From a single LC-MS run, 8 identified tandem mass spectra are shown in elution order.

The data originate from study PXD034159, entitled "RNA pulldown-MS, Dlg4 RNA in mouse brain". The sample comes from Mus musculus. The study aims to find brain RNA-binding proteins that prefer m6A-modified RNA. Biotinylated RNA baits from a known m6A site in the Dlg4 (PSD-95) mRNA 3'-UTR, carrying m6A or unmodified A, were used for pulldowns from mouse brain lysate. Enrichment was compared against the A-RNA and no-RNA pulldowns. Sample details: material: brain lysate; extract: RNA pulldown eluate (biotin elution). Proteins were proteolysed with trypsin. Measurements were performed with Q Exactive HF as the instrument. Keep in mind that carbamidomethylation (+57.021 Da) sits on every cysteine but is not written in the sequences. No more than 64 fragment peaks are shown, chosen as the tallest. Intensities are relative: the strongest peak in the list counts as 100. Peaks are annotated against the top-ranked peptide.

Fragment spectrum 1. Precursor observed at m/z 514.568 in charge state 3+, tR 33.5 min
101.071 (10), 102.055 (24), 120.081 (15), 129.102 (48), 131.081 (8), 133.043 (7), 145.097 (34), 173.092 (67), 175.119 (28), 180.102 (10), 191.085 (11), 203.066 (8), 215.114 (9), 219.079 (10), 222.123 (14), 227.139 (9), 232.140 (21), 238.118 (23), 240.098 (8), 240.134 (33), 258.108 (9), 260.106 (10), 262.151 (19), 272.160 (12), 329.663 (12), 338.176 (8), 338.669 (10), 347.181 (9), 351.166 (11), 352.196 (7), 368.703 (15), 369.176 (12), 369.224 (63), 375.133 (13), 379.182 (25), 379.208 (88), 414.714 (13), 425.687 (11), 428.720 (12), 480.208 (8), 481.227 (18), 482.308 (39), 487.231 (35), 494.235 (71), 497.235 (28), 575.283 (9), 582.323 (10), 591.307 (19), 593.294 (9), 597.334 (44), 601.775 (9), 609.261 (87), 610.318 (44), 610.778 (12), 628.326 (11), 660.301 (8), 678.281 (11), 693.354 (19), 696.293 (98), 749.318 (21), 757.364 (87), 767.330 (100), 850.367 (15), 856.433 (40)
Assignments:
* 767.330 = y7
* 696.293 = y6
* 379.208 = y3
* 609.261 = y5
* 494.235 = y4
* 610.318 = b5-H2O
* 240.134 = b2-H2O
* 175.119 = y1
* 497.235 = b4-H2O
* 379.182 = b6-H2O 2+
* 102.055 = a1
* 232.140 = y2
* 749.318 = y7-H2O
* 120.081 = imm. F
* 850.367 = y8-CH4SO
* 369.176 = b3-H2O
* 191.085 = internal M(ox)A-CO
* 678.281 = y6-H2O
* 628.326 = b5
* 101.071 = imm. Q
* 219.079 = internal M(ox)A
* 258.108 = internal EQ
* 215.114 = y2-NH3
* 203.066 = internal SD
* 240.098 = internal EQ-H2O
First choice: EKEQLM(ox)ASDDFGR
Estimated confidence: 0.99
Alternative assignments: none
Modified residues: oxidation on M6
Bonds covered: 8 of 12
Organism: Mus musculus
Measured neutral mass: 1540.682 Da
Likely interfering peptide: TAVCDIPPR, 2+, precursor 514.76. Ions: b2 173.092, b3 272.160, y3 369.224, y4 482.308, y5 597.334, b6 660.301, y6 757.364, y7 856.433

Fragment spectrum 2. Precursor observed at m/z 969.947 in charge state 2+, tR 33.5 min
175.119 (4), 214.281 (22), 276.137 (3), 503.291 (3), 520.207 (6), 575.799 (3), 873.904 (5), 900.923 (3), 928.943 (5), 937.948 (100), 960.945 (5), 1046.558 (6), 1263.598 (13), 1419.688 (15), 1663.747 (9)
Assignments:
* 937.948 = prec-CH4SO 2+
* 1419.688 = y13
* 1263.598 = y11
* 1663.747 = y15
* 520.207 = b4
* 960.945 = prec-H2O 2+
* 175.119 = y1
* 276.137 = b2
* 503.291 = y4
First choice: KM(ox)EDGVGCLETAEEAKR
Estimated confidence: 0.90
Alternative assignments: none
Modified residues: oxidation on M2
Bonds covered: 5 of 16
Organism: Mus musculus
Measured neutral mass: 1937.879 Da

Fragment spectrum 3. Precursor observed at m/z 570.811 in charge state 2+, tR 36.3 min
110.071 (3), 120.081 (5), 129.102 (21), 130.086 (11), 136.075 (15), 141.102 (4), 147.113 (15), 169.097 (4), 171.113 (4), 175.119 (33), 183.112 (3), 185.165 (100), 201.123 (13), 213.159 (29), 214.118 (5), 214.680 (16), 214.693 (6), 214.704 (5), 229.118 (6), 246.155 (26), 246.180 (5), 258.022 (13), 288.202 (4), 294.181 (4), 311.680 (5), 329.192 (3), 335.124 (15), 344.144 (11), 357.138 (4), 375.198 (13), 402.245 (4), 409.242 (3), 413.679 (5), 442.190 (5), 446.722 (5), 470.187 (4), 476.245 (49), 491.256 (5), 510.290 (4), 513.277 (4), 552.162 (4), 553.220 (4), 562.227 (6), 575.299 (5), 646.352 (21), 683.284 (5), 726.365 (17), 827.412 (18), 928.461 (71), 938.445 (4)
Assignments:
* 185.165 = a2
* 928.461 = y8
* 213.159 = b2
* 129.102 = y1-H2O
* 827.412 = y7
* 726.365 = y6
* 147.113 = y1
* 136.075 = imm. Y
* 201.123 = internal VT
* 130.086 = y1-NH3
* 246.180 = y2
* 510.290 = y4
* 409.242 = y3
* 183.112 = internal VT-H2O
First choice: LVTTSETYVK
Estimated confidence: 0.99
Alternative assignments: none
Modified residues: none
Bonds covered: 7 of 9
Organism: Mus musculus
Measured neutral mass: 1139.607 Da

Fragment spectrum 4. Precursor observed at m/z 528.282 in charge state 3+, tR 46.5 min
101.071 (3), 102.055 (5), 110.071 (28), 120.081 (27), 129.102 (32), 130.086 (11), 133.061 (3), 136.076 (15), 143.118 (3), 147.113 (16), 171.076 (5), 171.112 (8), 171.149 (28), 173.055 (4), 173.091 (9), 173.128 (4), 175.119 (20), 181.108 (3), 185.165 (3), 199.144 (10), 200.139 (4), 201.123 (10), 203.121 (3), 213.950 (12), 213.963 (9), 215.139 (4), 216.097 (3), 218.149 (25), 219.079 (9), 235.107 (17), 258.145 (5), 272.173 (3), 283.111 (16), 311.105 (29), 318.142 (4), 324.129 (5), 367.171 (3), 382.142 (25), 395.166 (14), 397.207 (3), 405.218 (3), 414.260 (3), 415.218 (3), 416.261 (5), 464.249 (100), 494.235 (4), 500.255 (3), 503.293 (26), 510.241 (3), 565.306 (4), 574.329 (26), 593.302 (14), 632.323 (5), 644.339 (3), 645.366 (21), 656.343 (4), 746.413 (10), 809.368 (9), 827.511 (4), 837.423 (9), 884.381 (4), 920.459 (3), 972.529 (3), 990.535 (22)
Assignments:
* 110.071 = imm. H
* 171.149 = a2
* 120.081 = imm. F
* 503.293 = y4
* 574.329 = y5
* 990.535 = y9
* 645.366 = y6
* 175.119 = y1
* 593.302 = b6
* 395.166 = internal EGHA
* 746.413 = y7
* 199.144 = b2
* 837.423 = b8
* 102.055 = imm. E
* 416.261 = y3
* 324.129 = internal EGH
* 565.306 = a6
* 972.529 = y9-H2O
* 101.071 = imm. Q
* 920.459 = b9-H2O
First choice: VVEGHAPFTAASLQR
Estimated confidence: 0.99
Alternative assignments: none
Modified residues: none
Bonds covered: 8 of 14
Measured neutral mass: 1581.824 Da

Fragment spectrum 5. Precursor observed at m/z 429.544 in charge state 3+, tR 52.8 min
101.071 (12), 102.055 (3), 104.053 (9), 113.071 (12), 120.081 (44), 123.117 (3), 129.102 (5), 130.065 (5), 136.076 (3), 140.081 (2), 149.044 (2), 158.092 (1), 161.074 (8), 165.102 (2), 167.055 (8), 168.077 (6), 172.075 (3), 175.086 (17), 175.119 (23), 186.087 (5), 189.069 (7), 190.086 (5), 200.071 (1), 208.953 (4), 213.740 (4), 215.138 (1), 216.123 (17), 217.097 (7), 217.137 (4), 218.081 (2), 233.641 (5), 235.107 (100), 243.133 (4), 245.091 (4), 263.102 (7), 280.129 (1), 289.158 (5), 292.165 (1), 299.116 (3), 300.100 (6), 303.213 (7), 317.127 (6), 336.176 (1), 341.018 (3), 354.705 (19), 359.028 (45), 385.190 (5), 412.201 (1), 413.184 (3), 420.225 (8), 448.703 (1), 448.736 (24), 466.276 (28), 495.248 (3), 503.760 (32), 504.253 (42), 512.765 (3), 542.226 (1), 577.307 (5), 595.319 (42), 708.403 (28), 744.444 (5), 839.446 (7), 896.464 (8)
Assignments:
* 235.107 = a2
* 120.081 = imm. F
* 504.253 = y8-NH3 2+
* 595.319 = y4
* 503.760 = y8-H2O 2+
* 466.276 = y3
* 708.403 = y5
* 448.736 = y7 2+
* 175.119 = y1
* 354.705 = y5 2+
* 101.071 = imm. Q
* 104.053 = imm. M
* 420.225 = y6 2+
* 161.074 = internal GM-CO
* 896.464 = y7
* 189.069 = internal GM
* 839.446 = y6
* 303.213 = y2
* 263.102 = b2
* 317.127 = internal QGM
* 233.641 = y3 2+
* 577.307 = y4-H2O
* 186.087 = internal QG
* 289.158 = y4-H2O 2+
* 245.091 = b2-H2O
* 243.133 = internal LE
* 136.076 = imm. Y
* 512.765 = y8 2+
* 102.055 = imm. E
* 158.092 = y1-NH3
* 292.165 = internal YK
* 215.138 = internal LE-CO
First choice: DFQGMLEYKR
Estimated confidence: 0.99
Alternative assignments: none
Modified residues: none
Bonds covered: 8 of 9
Organism: Mus musculus
Measured neutral mass: 1285.610 Da

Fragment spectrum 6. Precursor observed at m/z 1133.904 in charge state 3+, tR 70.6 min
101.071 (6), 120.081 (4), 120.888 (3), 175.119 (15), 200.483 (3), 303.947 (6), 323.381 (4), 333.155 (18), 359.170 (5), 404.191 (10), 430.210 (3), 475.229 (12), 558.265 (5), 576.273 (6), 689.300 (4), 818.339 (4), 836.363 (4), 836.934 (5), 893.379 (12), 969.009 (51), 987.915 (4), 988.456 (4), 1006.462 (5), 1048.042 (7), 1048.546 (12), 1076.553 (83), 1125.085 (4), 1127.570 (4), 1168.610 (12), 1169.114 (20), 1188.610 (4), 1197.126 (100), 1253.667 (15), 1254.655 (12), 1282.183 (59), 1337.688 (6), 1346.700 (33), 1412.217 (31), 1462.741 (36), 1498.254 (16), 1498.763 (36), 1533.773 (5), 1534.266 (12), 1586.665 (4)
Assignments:
* 1197.126 = y24 2+
* 1076.553 = y21 2+
* 1282.183 = y26 2+
* 969.009 = y18 2+
* 1498.763 = y30 2+ isotope
* 1462.741 = y29 2+
* 1346.700 = y27 2+
* 1412.217 = y28 2+
* 1169.114 = y23 2+ isotope
* 333.155 = b3
* 1498.254 = y30 2+
* 175.119 = y1
* 1253.667 = y25 2+
* 1254.655 = y12
* 1534.266 = y31 2+ isotope
* 893.379 = b9
* 475.229 = b5
* 1048.546 = y20 2+ isotope
* 1168.610 = y23 2+
* 404.191 = b4
* 1048.042 = y20 2+
* 101.071 = imm. Q
* 1337.688 = y27-H2O 2+
* 576.273 = b6
* 1533.773 = y31 2+
* 1006.462 = b10
* 558.265 = b6-H2O
* 120.081 = imm. F
* 1127.570 = prec-H2O 3+
* 1188.610 = y24-NH3 2+
* 836.363 = b8
* 689.300 = b7-H2O
* 988.456 = b10-H2O
* 818.339 = b8-H2O
* 430.210 = internal PAFN
First choice: FGQAATMEGIGAIGGTPPAFNRPAPGAEFAPNKR as its M+1 isotope
Estimated confidence: 0.90
Alternative assignments: none
Modified residues: none
Bonds covered: 14 of 33
Measured neutral mass: 3398.690 Da (M+1 peak)

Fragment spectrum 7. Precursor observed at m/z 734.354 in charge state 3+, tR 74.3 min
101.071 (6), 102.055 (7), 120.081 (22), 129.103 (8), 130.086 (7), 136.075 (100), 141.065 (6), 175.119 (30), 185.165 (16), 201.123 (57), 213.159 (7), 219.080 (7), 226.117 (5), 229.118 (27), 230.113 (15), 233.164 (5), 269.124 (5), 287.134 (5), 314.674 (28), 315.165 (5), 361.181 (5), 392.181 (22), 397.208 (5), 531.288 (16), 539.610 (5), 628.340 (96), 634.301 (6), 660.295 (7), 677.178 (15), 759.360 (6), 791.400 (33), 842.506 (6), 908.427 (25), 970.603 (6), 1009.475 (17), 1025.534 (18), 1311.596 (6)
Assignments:
* 136.075 = imm. Y
* 628.340 = y6
* 201.123 = a2
* 791.400 = y7
* 175.119 = y1
* 314.674 = y6 2+
* 229.118 = b2
* 120.081 = imm. F
* 531.288 = y5
* 185.165 = internal VL-CO
* 213.159 = internal VL
* 287.134 = internal ANT
* 361.181 = y3
* 269.124 = internal ANT-H2O
* 315.165 = internal NTV
First choice: DLFANTVLSGGSTM(ox)YPGIADR
Estimated confidence: 0.90
Alternative assignments: none
Modified residues: oxidation on M14
Bonds covered: 6 of 20
Organism: Mus musculus
Measured neutral mass: 2200.040 Da

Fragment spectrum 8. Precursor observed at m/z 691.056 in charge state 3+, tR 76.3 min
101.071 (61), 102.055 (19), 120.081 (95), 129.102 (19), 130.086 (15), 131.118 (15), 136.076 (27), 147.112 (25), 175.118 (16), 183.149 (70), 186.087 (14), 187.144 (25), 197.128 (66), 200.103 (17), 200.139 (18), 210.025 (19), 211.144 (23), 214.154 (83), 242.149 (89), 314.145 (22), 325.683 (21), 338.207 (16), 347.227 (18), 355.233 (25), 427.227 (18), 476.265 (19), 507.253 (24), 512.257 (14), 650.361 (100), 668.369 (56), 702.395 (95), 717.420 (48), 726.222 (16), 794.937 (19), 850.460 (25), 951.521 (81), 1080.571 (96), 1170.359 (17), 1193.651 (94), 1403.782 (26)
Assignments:
* 650.361 = b6-H2O
* 1080.571 = y10
* 702.395 = y13 2+
* 120.081 = imm. F
* 1193.651 = y11
* 242.149 = b2
* 214.154 = a2
* 951.521 = y9
* 183.149 = internal PI-CO
* 101.071 = a1
* 668.369 = b6
* 717.420 = y7
* 1403.782 = y13
* 355.233 = b3
* 147.112 = y1
* 211.144 = internal PI
* 314.145 = internal QAN
* 129.102 = y1-H2O
* 102.055 = imm. E
* 476.265 = y9 2+
* 794.937 = y15 2+
* 347.227 = y3
* 427.227 = internal LQAN
* 200.139 = internal AK
* 200.103 = internal QA
* 338.207 = b3-NH3
* 130.086 = y1-NH3
* 186.087 = internal AN
First choice: QLLQANPILESFGNAKTVK
Estimated confidence: 0.99
Alternative assignments: none
Modified residues: none
Bonds covered: 10 of 18
Organism: Mus musculus
Measured neutral mass: 2070.146 Da